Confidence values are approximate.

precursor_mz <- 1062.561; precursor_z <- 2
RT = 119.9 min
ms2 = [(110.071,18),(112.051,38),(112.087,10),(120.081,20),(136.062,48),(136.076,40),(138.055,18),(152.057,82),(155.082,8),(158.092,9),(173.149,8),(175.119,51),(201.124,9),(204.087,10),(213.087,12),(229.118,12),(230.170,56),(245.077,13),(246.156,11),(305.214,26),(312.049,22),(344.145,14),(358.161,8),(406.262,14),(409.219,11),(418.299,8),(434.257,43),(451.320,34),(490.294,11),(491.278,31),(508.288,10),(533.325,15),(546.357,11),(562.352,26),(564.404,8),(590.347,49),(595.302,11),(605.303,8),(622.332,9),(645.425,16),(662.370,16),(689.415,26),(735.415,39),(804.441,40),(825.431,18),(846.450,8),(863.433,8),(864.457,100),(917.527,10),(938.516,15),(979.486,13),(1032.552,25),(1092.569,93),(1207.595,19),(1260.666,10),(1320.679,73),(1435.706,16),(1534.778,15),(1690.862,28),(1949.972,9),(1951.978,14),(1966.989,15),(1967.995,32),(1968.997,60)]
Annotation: 112.087 Imm-R-NH3, 136.076 Imm-Y, 158.092 y1-NH3, 175.119 y1, 201.124 int(DL-CO), 229.118 int(DL), 245.077 int(DE), 246.156 y2, 305.214 whole tag, 344.145 int(DLD), 358.161 int(LDE), 406.262 a1, 409.219 y3, 434.257 b1, 491.278 b2, 508.288 y4, 562.352 a3, 590.347 b3, 605.303 y5-NH3, 622.332 y5, 689.415 b4, 735.415 y6, 804.441 b5, 846.450 y7-H2O, 864.457 y7, 917.527 b6, 979.486 y8, 1032.552 b7, 1092.569 y9, 1207.595 y10, 1260.666 b9, 1320.679 y11, 1435.706 y12, 1534.778 y13, 1690.862 y15
Putative IDs:
- [TMTpro]-EGVVDLDLDELNVYAR - 99%
Mods: a TMTpro tag on the N-terminus
Intensity explained: 59%
Backbone bonds with an ion: 15 of 15
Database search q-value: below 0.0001
From protein: Nucleotidyltransferase MB21D2 (MB21D2, Q8IYB1)
Position in protein: 95-110
Organism: Homo sapiens
Observed mass: 2123.107 Da
Residues whose order the peaks leave open: none

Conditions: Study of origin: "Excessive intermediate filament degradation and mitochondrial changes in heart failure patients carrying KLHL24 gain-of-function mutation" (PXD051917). Biological source: Homo sapiens. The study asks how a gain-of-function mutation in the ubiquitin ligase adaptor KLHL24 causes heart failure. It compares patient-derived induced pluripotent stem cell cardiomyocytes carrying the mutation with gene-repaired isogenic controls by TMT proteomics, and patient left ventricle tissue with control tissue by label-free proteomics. The peptides result from digestion with trypsin. Mass spectrometer Orbitrap Exploris 480, fragmentation HCD.